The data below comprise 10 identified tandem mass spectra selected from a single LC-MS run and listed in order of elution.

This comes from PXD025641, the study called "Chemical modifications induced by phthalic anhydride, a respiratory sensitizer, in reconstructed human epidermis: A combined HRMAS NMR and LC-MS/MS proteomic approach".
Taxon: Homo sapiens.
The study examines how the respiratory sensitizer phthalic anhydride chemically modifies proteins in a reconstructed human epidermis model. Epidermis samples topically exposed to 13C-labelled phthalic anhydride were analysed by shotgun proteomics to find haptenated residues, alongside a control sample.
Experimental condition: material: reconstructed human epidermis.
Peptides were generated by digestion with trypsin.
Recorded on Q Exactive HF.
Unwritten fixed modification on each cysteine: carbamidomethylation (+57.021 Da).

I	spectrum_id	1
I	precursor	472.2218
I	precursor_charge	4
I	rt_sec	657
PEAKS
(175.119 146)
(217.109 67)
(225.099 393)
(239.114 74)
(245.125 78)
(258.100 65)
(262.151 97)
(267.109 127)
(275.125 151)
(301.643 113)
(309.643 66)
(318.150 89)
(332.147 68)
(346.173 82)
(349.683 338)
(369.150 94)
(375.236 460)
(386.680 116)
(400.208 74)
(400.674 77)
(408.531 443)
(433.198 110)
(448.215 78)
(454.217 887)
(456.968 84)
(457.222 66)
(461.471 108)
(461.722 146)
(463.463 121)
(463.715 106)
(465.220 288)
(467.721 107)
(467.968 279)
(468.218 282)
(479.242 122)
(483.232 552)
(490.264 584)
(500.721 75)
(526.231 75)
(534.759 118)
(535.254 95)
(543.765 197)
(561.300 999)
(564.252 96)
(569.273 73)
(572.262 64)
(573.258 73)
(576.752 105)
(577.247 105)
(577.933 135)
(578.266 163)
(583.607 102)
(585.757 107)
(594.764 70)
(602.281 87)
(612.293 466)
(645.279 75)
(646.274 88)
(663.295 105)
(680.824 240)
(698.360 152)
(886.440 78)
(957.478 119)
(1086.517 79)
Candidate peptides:
* HSGSR[+0.9840]HHEASTHADISR (prob. 90%)
PTMs: citrullination on R5 | Share of listed intensity explained: 69%
Matched peaks: y1 at 175.119 | b2 at 225.099 | internal TH at 239.114 | y2-NH3 at 245.125 | y2 at 262.151 | internal HE at 267.109 | internal HH at 275.125 | y6^2 at 349.683 | b4 at 369.150 | y3 at 375.236 | y7^2 at 400.208 | y11^3 at 408.531 | y12^3 at 454.217 | parent-H2O^4 at 467.721 | parent-NH3^4 at 467.968 | parent-NH3^4 isotope at 468.218 | y9^2 at 479.242 | y4 at 490.264 | b9^2 at 500.721 | y10-H2O^2 at 534.759 | y10-NH3^2 at 535.254 | y10^2 at 543.765 | y5 at 561.300 | y16^3 at 583.607 | b11-H2O^2 at 585.757 | b11^2 at 594.764 | y11^2 at 612.293 | b6-NH3 at 646.274 | b6 at 663.295 | y12^2 at 680.824 | y6 at 698.360 | y8 at 886.440 | y9 at 957.478 | y10 at 1086.517

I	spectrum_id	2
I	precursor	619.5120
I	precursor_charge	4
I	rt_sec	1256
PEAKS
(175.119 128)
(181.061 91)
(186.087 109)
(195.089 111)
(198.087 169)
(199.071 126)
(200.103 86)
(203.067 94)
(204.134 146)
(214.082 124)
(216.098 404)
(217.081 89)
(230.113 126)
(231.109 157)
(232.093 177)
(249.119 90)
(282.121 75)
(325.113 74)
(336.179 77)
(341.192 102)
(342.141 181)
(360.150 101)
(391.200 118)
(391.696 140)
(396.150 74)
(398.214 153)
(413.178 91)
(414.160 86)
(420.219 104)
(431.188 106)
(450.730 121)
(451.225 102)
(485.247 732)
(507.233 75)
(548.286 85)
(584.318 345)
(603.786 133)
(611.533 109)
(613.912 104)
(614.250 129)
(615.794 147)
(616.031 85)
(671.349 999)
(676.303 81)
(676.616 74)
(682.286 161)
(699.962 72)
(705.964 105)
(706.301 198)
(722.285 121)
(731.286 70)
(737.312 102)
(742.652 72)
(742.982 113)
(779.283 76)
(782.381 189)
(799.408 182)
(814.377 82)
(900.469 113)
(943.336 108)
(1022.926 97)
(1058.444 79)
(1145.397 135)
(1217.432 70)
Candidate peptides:
* SGSQASDSEGHSENSDTQSVSGHGK (prob. 90%)
PTMs: none | Share of listed intensity explained: 67%
Matched peaks: internal GH at 195.089 | internal SQ-H2O at 198.087 | internal SE-H2O at 199.071 | internal QA at 200.103 | internal SD at 203.067 | y2 at 204.134 | b3-H2O at 214.082 | internal SQ at 216.098 | internal SE at 217.081 | internal TQ at 230.113 | b3 at 232.093 | internal GHS at 282.121 | y7^2 at 336.179 | y3 at 341.192 | b4-H2O at 342.141 | b4 at 360.150 | y8-H2O^2 at 391.200 | y8-NH3^2 at 391.696 | y4 at 398.214 | b5-H2O at 413.178 | b5-NH3 at 414.160 | b5 at 431.188 | y9^2 at 450.730 | y5 at 485.247 | y6 at 584.318 | y7 at 671.349 | y20^3 at 682.286 | y21^3 at 705.964 | y21^3 isotope at 706.301 | b16-H2O^2 at 779.283 | y8-NH3 at 782.381 | y8 at 799.408 | y20^2 at 1022.926 | y21^2 at 1058.444

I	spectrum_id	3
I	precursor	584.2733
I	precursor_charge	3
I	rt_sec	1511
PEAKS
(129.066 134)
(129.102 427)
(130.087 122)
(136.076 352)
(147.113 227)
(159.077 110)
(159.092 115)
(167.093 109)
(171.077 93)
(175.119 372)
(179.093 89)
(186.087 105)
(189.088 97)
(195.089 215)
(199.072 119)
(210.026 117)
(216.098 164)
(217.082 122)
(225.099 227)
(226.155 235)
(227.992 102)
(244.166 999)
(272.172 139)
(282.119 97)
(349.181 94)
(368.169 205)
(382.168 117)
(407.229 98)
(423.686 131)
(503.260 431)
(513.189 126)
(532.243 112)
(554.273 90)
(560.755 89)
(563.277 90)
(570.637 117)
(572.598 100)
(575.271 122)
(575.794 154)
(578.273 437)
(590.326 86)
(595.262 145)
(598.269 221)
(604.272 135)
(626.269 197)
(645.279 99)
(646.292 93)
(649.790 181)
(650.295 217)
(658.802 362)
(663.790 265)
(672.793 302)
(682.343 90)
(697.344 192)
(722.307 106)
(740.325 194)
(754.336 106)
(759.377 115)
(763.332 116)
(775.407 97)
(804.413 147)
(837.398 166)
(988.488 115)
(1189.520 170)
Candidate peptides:
* HSEHIHTQAGSHYPK + a sodium ion in place of a proton (+21.982 Da) (site open) (prob. 90%)
Matched peaks: internal AG at 129.066 | y1-H2O at 129.102 | y1-NH3 at 130.087 | Y immonium at 136.076 | y1 at 147.113 | internal AGS at 216.098 | b2 at 225.099 | y2-H2O at 226.155 | y2 at 244.166 | internal GSH at 282.119 | b6^2 at 382.168 | y3 at 407.229 | b7-H2O^2 at 423.686 | b4 at 513.189 | b9^2 at 532.243 | y10-H2O^2 at 554.273 | b10^2 at 560.755 | y10^2 at 563.277 | parent-H2O^3 at 578.273 | b11-H2O^2 at 595.262 | a5 at 598.269 | b11^2 at 604.272 | b5 at 626.269 | b12-H2O^2 at 663.790 | b12^2 at 672.793 | b13^2 at 754.336 | y7 at 759.377 | b6 at 763.332 | y9 at 988.488 | b11-H2O at 1189.520

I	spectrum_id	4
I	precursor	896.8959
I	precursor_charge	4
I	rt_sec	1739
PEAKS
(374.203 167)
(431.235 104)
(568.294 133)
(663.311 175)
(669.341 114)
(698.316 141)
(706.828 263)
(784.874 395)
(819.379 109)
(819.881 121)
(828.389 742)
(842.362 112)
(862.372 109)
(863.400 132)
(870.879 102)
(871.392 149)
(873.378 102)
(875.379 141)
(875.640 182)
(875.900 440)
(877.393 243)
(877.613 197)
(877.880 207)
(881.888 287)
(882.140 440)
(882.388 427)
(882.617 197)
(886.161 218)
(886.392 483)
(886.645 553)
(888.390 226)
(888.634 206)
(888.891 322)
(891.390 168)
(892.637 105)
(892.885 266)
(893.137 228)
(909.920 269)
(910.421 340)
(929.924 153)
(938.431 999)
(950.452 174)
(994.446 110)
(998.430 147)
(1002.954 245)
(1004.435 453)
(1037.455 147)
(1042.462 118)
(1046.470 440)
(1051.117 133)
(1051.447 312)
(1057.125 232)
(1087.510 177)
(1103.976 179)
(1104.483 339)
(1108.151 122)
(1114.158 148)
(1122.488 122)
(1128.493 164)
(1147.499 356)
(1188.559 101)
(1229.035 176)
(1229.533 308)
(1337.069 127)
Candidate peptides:
* TTGRRGSGHSEYSDSEGYSGVSHTHSGHTHGQAR selected as M+2 (prob. 90%)
PTMs: none | Share of listed intensity explained: 47%
Matched peaks: y4 at 431.235 | y5 at 568.294 | y12^2 at 663.311 | y6 at 669.341 | y13-NH3^2 at 698.316 | y13^2 at 706.828 | y15^2 at 784.874 | y16-H2O^2 at 819.379 | y16-NH3^2 at 819.881 | y16^2 at 828.389 | y17^2 at 909.920 | y17^2 isotope at 910.421 | y18-NH3^2 at 929.924 | y18^2 at 938.431 | y9 at 950.452 | y19-NH3^2 at 994.446 | y19^2 at 1002.954 | y20-H2O^2 at 1037.455 | y20^2 at 1046.470 | b30^3 at 1051.447 | y10 at 1087.510 | y21^2 at 1103.976 | y21^2 isotope at 1104.483 | y22^2 at 1147.499 | y11 at 1188.559 | y23^2 at 1229.035 | y23^2 isotope at 1229.533 | y25^2 at 1337.069

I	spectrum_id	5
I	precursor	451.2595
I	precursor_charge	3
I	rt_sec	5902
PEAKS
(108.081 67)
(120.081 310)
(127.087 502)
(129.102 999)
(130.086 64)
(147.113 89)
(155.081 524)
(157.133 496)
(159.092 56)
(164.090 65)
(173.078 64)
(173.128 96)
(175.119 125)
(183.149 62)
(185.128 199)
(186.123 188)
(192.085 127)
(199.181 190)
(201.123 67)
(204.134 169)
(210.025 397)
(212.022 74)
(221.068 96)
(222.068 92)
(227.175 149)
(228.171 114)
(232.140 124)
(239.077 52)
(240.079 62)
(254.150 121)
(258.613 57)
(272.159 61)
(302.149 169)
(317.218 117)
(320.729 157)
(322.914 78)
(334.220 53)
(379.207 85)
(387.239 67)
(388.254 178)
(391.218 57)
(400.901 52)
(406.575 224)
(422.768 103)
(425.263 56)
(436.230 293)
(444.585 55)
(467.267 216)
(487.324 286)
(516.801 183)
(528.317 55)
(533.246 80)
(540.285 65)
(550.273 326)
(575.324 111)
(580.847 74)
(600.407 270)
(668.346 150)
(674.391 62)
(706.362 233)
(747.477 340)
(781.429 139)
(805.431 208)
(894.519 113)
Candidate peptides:
* MGKVKVGVNGFGR selected as M+3 (prob. 99%)
PTMs: none | Share of listed intensity explained: 24%
Matched peaks: F immonium at 120.081 | y1 at 175.119 | y2 at 232.140 | y3 at 379.207 | y12^3 at 406.575 | y4 at 436.230 | y9^2 at 467.267 | y10^2 at 516.801 | y5-NH3 at 533.246 | y5 at 550.273 | y11^2 at 580.847 | y7 at 706.362 | y8 at 805.431

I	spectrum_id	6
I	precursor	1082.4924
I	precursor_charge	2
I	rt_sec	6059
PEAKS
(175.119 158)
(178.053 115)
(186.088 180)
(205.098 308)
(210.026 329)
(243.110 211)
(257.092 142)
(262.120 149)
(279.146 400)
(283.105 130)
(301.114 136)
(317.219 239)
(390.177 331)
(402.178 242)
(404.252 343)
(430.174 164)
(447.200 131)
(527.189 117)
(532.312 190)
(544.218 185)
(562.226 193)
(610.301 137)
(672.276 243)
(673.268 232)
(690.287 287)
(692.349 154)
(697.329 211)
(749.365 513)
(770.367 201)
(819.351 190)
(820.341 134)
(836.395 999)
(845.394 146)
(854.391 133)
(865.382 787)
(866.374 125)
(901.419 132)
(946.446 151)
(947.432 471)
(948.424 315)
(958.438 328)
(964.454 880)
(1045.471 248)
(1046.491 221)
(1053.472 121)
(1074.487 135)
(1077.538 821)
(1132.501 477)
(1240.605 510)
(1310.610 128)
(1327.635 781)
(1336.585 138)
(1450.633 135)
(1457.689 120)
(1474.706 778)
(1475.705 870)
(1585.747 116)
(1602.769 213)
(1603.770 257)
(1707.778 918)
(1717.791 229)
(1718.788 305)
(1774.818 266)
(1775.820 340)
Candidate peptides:
* FGGQGN[+0.9840]QFSYIQSGCQSGIK (prob. 95%)
PTMs: deamidation on N6 | Share of listed intensity explained: 64%
Matched peaks: internal GQ at 186.088 | b2 at 205.098 | internal GGQ at 243.110 | b3 at 262.120 | internal QGN[+0.9840] at 301.114 | y3 at 317.219 | b4 at 390.177 | y4 at 404.252 | b5-NH3 at 430.174 | b5 at 447.200 | y5 at 532.312 | b6-H2O at 544.218 | b6 at 562.226 | b7-H2O at 672.276 | b7 at 690.287 | y6 at 692.349 | y7 at 749.365 | b8-H2O at 819.351 | y8 at 836.395 | y9-H2O at 946.446 | y9-NH3 at 947.432 | y9 at 964.454 | y10 at 1077.538 | y11 at 1240.605 | y12-NH3 at 1310.610 | y12 at 1327.635 | y13-NH3 at 1457.689 | y13 at 1474.706 | y13 isotope at 1475.705 | y14-NH3 at 1585.747 | y14 at 1602.769 | y14 isotope at 1603.770 | y15 at 1717.791 | y15 isotope at 1718.788 | y16 at 1774.818 | y16 isotope at 1775.820

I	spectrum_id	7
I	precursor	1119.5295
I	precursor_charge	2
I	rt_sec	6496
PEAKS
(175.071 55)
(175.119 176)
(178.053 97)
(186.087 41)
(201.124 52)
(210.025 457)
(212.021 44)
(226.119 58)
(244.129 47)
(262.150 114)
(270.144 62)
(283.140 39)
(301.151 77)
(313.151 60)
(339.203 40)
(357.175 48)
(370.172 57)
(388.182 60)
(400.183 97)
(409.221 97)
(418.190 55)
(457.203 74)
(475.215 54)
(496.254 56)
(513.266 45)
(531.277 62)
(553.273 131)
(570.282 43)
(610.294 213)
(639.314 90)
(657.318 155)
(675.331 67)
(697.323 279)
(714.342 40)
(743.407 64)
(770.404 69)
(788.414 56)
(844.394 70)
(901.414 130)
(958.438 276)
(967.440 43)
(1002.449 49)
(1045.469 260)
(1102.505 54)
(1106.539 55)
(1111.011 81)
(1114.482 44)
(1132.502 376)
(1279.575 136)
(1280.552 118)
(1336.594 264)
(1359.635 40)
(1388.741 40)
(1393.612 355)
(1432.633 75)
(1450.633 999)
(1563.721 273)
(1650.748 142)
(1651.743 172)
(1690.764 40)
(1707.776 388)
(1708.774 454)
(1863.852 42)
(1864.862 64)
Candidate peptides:
* ISSSK[+27.9949]GSLGGGFSSGGFSGGSFSR (prob. 90%)
PTMs: formylation on K5 | Share of listed intensity explained: 81%
Matched peaks: internal SS at 175.071 | y1 at 175.119 | b2 at 201.124 | internal SK[+27.9949]-H2O at 226.119 | internal SK[+27.9949] at 244.129 | y2 at 262.150 | b3-H2O at 270.144 | internal SK[+27.9949]G-H2O at 283.140 | internal SK[+27.9949]G at 301.151 | b4-H2O at 357.175 | internal SSK[+27.9949]G at 388.182 | y3 at 409.221 | internal SSSK[+27.9949] at 418.190 | y4 at 496.254 | b5-H2O at 513.266 | b5 at 531.277 | y5 at 553.273 | b6-H2O at 570.282 | y6 at 610.294 | b7-H2O at 657.318 | b7 at 675.331 | y7 at 697.323 | b8-H2O at 770.404 | b8 at 788.414 | y8 at 844.394 | y9 at 901.414 | y10 at 958.438 | y21-NH3^2 at 967.440 | y11 at 1045.469 | b12 at 1106.539 | parent-NH3^2 at 1111.011 | y12-H2O at 1114.482 | y12 at 1132.502 | y13 at 1279.575 | y14 at 1336.594 | y15 at 1393.612 | y16-H2O at 1432.633 | y16 at 1450.633 | y17 at 1563.721 | y18 at 1650.748 | y18 isotope at 1651.743 | y19 at 1707.776 | y19 isotope at 1708.774 | y20 at 1863.852 | y20 isotope at 1864.862

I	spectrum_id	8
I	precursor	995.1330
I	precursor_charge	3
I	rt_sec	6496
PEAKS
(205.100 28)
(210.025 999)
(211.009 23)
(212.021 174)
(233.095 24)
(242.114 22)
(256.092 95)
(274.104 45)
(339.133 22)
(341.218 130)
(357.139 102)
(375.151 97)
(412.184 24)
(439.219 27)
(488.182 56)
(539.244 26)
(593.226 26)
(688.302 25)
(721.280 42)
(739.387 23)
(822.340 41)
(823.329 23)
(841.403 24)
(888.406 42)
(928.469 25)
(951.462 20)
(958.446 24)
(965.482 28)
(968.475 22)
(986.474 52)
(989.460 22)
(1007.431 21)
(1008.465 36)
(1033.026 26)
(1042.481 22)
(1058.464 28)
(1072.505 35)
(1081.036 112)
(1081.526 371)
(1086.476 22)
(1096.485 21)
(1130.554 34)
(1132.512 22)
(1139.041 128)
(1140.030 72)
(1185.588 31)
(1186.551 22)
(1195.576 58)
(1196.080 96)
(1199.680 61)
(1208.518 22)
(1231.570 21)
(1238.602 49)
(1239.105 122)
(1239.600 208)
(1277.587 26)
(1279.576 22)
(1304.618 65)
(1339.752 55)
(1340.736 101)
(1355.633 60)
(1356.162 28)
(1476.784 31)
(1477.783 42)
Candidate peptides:
* DSATMSLDPEEEAEHPIKISYAQ[+0.9840]YEK selected as M+1 (prob. 90%)
PTMs: deamidation on Q23 | Share of listed intensity explained: 41%
Matched peaks: b3-H2O at 256.092 | b3 at 274.104 | b4-H2O at 357.139 | b4 at 375.151 | y3 at 439.219 | b5-H2O at 488.182 | b6 at 593.226 | b7-H2O at 688.302 | y12^2 at 739.387 | y16^2 at 968.475 | y18-H2O^2 at 1072.505 | y18^2 at 1081.526 | y9 at 1130.554 | y19^2 at 1139.041 | y20-H2O^2 at 1186.551 | y20^2 at 1195.576 | y20^2 isotope at 1196.080 | y21^2 at 1239.105 | y21^2 isotope at 1239.600 | y22^2 at 1304.618 | y11 at 1340.736 | y12 at 1477.783

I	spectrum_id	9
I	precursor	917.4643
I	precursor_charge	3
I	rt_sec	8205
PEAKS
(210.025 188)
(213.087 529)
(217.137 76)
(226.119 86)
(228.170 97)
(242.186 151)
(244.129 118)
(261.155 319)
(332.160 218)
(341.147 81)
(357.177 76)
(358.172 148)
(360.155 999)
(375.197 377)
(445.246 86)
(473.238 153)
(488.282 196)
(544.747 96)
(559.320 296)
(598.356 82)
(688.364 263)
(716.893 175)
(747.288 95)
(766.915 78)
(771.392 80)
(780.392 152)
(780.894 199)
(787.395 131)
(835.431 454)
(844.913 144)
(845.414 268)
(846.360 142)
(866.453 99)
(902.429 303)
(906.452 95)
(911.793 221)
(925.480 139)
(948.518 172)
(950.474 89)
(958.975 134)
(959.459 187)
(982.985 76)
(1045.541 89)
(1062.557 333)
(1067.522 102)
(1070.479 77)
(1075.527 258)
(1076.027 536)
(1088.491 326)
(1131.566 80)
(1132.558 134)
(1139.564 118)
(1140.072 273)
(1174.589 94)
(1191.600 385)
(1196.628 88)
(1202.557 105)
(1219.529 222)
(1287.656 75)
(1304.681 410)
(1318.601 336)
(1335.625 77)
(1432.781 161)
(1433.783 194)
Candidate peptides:
* [+26.0157]-EGFLKGEDGEMVKLENLFEALNNK (prob. 90%)
PTMs: an acetaldehyde adduct on the N-terminus | Share of listed intensity explained: 81%
Matched peaks: b2 at 213.087 | internal VK at 228.170 | internal LK at 242.186 | y2-NH3 at 244.129 | y2 at 261.155 | a3 at 332.160 | internal LEN at 357.177 | y3-NH3 at 358.172 | b3 at 360.155 | y3 at 375.197 | a4 at 445.246 | b4 at 473.238 | y4 at 488.282 | b10^2 at 544.747 | y5 at 559.320 | y6 at 688.364 | y12^2 at 716.893 | b14-H2O^2 at 771.392 | b14^2 at 780.392 | b14^2 isotope at 780.894 | b7 at 787.395 | y7 at 835.431 | b15^2 at 844.913 | b15^2 isotope at 845.414 | b8 at 902.429 | parent-NH3^3 at 911.793 | y8 at 948.518 | y9-NH3 at 1045.541 | y9 at 1062.557 | b10-H2O at 1070.479 | y19^2 at 1075.527 | y19^2 isotope at 1076.027 | b10 at 1088.491 | y20^2 at 1139.564 | y20^2 isotope at 1140.072 | y10 at 1191.600 | b11 at 1219.529 | y11-NH3 at 1287.656 | y11 at 1304.681 | b12 at 1318.601 | y12 at 1432.781 | y12 isotope at 1433.783

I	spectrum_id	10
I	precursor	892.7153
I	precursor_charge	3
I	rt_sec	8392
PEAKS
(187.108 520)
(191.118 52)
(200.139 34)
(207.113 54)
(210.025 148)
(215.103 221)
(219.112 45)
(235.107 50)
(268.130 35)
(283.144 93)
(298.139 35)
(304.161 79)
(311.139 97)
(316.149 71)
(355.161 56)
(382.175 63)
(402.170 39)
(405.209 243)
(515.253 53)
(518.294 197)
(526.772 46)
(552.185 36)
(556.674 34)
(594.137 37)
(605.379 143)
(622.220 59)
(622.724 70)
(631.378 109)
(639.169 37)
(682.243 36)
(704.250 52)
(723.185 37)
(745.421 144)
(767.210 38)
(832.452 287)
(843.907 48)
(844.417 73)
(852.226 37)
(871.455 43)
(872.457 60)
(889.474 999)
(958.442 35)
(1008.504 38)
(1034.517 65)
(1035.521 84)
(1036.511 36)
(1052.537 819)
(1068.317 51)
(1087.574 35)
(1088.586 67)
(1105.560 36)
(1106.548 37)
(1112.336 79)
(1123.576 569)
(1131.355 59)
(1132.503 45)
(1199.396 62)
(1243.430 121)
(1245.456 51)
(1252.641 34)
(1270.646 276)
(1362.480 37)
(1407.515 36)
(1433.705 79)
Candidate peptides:
* DVTGPDEESFLYFAYGSNLLTER and an iron(III) ion in place of three protons (+52.911 Da), position not fixed by the fragments (prob. 90%)
Matched peaks: a2 at 187.108 | internal FA-CO at 191.118 | internal SF-CO at 207.113 | b2 at 215.103 | internal FA at 219.112 | internal SF at 235.107 | internal YF-CO at 283.144 | b3-H2O at 298.139 | y2 at 304.161 | internal YF at 311.139 | b3 at 316.149 | b4-H2O at 355.161 | internal YFA at 382.175 | y3 at 405.209 | y4 at 518.294 | y9^2 at 526.772 | y5 at 631.378 | y6 at 745.421 | b7 at 767.210 | y7 at 832.452 | y8-H2O at 871.455 | y8 at 889.474 | y9-H2O at 1034.517 | y9-H2O isotope at 1035.521 | y9 at 1052.537 | y10-H2O at 1105.560 | y10-NH3 at 1106.548 | b10-H2O at 1112.336 | y10 at 1123.576 | b11 at 1243.430 | y11-H2O at 1252.641 | y11 at 1270.646 | y12 at 1433.705